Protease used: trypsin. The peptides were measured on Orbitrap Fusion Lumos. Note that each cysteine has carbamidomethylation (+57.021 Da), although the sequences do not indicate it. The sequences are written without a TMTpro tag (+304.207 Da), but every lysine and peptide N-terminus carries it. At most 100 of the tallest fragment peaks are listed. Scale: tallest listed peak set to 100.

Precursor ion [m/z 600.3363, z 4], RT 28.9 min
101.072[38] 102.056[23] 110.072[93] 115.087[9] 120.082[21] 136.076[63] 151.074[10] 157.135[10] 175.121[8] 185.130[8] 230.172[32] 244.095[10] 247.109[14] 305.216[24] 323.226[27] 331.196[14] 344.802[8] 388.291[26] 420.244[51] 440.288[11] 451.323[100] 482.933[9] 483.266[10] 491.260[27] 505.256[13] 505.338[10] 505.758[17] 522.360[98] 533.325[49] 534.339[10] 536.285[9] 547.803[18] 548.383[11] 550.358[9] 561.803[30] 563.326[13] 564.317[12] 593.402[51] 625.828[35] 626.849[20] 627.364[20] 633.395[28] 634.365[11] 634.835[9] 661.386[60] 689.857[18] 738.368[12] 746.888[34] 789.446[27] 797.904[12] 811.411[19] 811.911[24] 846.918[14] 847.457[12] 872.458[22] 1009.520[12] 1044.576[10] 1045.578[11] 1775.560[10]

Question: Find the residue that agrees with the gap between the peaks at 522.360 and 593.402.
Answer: The interval measures 71.042 and matches alanine (A), residue mass 71.037.

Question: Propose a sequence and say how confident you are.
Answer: FQEYHIQQNEALAAK, near certain

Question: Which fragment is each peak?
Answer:
Imm-Q 101.072
Imm-E 102.056
Imm-H 110.072
Imm-F 120.082
Imm-Y 136.076
int AL-CO 157.135
int AL 185.130
int NE 244.095
whole tag 305.216
y1 451.323
b5^2 505.256
y2-NH3 505.338
b5^2 M+1 505.758
y2 522.360
b6^2 561.803
b2-NH3 563.326
y3 593.402
b7^2 625.828
b8^2 689.857
b9-NH3^2 738.368
b9^2 746.888
b10^2 811.411
b10^2 M+1 811.911
b11^2 846.918
b4 872.458
b5 1009.520